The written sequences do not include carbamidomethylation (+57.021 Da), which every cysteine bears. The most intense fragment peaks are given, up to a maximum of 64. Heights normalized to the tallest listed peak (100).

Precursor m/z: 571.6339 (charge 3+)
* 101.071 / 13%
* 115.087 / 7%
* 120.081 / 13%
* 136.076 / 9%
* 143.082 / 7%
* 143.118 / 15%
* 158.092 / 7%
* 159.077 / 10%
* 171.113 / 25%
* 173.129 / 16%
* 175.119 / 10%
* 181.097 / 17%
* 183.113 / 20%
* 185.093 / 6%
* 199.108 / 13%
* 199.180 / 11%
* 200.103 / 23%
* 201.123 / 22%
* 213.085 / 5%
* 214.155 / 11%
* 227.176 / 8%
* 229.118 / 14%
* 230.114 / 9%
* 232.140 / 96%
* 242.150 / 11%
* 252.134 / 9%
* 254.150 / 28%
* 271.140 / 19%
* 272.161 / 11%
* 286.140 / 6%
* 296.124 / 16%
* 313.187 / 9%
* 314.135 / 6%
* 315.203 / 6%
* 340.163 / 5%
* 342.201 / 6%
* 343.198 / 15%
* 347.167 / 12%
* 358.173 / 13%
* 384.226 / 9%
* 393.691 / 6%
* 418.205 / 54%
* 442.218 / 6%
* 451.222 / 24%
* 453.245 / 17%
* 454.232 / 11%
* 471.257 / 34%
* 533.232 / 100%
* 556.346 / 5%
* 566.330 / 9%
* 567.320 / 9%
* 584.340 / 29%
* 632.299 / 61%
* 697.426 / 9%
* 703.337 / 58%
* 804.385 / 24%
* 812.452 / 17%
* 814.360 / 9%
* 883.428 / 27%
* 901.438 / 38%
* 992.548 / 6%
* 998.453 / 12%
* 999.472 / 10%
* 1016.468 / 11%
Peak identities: 175.119 is y1 +R | 232.140 is y2 +G | 347.167 is y3 +D | 418.205 is y4 +A | 533.232 is y5 +D | 632.299 is y6 +V | 703.337 is y7 +A | 804.385 is y8 +T | 901.438 is y9 +P | 451.222 is y9++ | 1016.468 is y10 +D | 201.123 is b2 +LS | 272.161 is b3 +A | 343.198 is b4 +A | 471.257 is b5 +Q | 584.340 is b6 +I | 697.426 is b7 +I | 812.452 is b8 +D | 158.092 is y1-NH3 | 393.691 is y8-H2O++ | 883.428 is y9-H2O | 442.218 is y9-H2O++ | 998.453 is y10-H2O | 183.113 is b2-H2O | 254.150 is b3-H2O | 453.245 is b5-H2O | 454.232 is b5-NH3 | 566.330 is b6-H2O | 567.320 is b6-NH3 | 992.548 is b10-H2O | 173.129 is a2 | 315.203 is a4 | 556.346 is a6 | 115.087 is internal AA-CO | 143.082 is internal AA | 143.118 is internal AV-CO | 159.077 is internal SA | 171.113 is internal AV | 181.097 is internal PT-H2O | 185.093 is internal DP-CO | 199.108 is internal PT | 199.180 is internal II-CO | 200.103 is internal AQ | 213.085 is internal DP | 214.155 is internal QI-CO | 227.176 is internal II | 229.118 is internal ID | 230.114 is internal SAA | 242.150 is internal QI | 271.140 is internal AAQ | 286.140 is internal AVD | 296.124 is internal DPT-H2O | 313.187 is internal AQI | 314.135 is internal DPT | 342.201 is internal IID | 358.173 is internal SAAQ | 384.226 is internal AAQI | 101.071 is Imm-Q
Leading candidate: LSAAQIIDPTAVDADGR [99%]
Bonds covered: 15 of 16
Protein's organism: Burkholderia thailandensis

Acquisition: Species in the dataset: Homo sapiens and Burkholderia thailandensis. Recorded for this sample: extract: total lysate (input); fraction: gel band 9. The peptides result from digestion with trypsin. The data come from Q Exactive.